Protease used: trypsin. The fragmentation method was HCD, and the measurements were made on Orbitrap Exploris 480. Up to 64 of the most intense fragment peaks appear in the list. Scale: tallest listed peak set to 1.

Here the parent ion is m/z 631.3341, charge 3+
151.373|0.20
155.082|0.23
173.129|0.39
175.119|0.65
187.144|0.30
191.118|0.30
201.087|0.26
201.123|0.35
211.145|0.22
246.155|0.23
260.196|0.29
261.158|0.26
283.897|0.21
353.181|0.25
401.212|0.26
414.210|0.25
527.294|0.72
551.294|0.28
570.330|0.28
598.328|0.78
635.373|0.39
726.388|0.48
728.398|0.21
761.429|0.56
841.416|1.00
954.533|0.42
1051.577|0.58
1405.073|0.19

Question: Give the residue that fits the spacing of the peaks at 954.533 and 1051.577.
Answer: The two peaks differ by 97.044; this matches proline (P), residue mass 97.053.

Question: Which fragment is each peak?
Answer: 260.20 is y2 | 187.14 is y3^2+ | 635.37 is y5 | 954.53 is y8 | 1051.58 is y9 | 414.21 is b3 | 527.29 is b4 | 598.33 is b5 | 726.39 is b6 | 841.42 is b7 | 155.08 is internal PG

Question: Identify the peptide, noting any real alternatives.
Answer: REQLAQDPGYVFDILK
P(correct): 99%

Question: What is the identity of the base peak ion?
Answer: For m/z 841.416, the assignment is b7: the first 7 residues (REQLAQD), charge 1+.

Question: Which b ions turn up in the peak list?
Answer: b3, b4, b5, b6 and b7.